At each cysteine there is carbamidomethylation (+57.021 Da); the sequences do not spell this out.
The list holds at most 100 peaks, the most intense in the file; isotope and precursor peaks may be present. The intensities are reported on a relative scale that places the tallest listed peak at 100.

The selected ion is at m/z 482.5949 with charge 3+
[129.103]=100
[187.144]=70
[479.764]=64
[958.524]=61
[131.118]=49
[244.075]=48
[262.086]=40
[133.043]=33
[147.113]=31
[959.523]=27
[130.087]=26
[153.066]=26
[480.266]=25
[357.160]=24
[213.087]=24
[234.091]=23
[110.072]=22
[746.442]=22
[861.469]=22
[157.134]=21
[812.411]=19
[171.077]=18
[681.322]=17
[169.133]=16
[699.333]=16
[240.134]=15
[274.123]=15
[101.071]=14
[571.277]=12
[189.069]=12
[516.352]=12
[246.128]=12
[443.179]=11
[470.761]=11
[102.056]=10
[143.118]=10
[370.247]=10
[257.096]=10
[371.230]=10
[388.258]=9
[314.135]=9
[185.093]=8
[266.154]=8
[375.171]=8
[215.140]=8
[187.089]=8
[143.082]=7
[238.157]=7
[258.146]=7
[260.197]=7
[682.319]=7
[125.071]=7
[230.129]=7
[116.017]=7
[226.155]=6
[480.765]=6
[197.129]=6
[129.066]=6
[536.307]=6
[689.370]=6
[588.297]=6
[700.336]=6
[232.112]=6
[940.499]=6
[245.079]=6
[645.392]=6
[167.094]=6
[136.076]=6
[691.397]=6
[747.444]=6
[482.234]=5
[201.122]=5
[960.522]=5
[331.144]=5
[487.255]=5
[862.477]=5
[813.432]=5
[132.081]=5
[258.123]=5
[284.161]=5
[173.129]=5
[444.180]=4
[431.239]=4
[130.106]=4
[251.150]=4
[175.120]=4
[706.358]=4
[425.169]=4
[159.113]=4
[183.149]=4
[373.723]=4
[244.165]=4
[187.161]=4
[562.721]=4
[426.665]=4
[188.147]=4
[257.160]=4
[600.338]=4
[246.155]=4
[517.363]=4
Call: ICTLPDTEKQIK - 0.99
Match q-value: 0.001
Protein's organism: Bos taurus
Neutral mass: 1444.763 Da
Fragment ions:
101.071: Q immonium
102.056: E immonium
129.103: y1-H2O
130.087: y1-NH3
130.106: y1-H2O isotope
133.043: C(cam) immonium
147.113: y1
246.128: a2
260.197: y2
274.123: b2
314.135: int. PDT
357.160: b3-H2O
370.247: y3-H2O
371.230: y3-NH3
373.723: y6^2+
375.171: b3
388.258: y3
431.239: y7^2+
443.179: int. PDTE
444.180: int. PDTE isotope
470.761: y8-H2O^2+
479.764: y8^2+
480.266: y8^2+ isotope
480.765: y8^2+ 2nd isotope
487.255: int. TEKQ
516.352: y4
536.307: y9^2+
571.277: int. PDTEK
645.392: y5
699.333: int. PDTEKQ
700.336: int. PDTEKQ isotope
746.442: y6
747.444: y6 isotope
861.469: y7
862.477: y7 isotope
958.524: y8
959.523: y8 isotope
960.522: y8 2nd isotope

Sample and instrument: Source organism: Bos taurus. Experimental condition: material: commercial serum albumin preparation; commercial source: Sigma-Aldrich; extract: reduced, carbamidomethylated, trypsin digest. The peptides result from digestion with trypsin. Instrument: Q Exactive, HCD.